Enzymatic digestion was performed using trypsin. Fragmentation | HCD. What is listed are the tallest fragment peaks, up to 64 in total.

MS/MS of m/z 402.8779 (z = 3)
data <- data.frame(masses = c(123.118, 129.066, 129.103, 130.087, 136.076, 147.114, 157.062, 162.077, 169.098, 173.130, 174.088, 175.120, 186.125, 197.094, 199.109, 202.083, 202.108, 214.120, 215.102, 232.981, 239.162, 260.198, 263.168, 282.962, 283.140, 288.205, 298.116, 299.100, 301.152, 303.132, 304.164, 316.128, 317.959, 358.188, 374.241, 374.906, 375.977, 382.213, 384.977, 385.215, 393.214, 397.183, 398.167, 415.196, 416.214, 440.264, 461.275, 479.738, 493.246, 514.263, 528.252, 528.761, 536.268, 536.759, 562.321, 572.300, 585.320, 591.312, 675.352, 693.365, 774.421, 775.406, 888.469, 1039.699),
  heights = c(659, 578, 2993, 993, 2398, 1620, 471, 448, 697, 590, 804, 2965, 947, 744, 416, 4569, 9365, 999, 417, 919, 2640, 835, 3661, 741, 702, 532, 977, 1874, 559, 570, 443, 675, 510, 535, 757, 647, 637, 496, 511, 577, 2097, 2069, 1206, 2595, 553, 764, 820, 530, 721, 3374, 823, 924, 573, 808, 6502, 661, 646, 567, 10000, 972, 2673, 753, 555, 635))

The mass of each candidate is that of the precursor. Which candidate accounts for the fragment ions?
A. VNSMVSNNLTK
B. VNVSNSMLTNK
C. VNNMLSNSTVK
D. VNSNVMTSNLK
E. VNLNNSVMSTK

D, that is, VNSNVMTSNLK. The b and y ion matches total 3 for A, 4 for B, 2 for C, 10 for D and 2 for E.

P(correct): 99%
Marked peaks: 675.352 y6-H2O | 562.321 y5 | 202.083 int(NS) | 514.263 b5 | 129.103 y1-H2O | 774.421 y7-H2O | 415.196 b4 | 397.183 b4-H2O | 147.114 y1 | 398.167 b4-NH3 | 214.120 b2 | 130.087 y1-NH3 | 298.116 int(NSN-H2O) | 693.365 y6 | 186.125 a2 | 260.198 y2 | 461.275 y4 | 174.088 int(NS-CO) | 374.241 y3 | 775.406 y7-NH3 | 197.094 b2-NH3 | 283.140 b3-H2O | 316.128 int(NSN) | 303.132 int(TSN) | 301.152 b3 | 888.469 y8-H2O | 416.214 int(TSNL)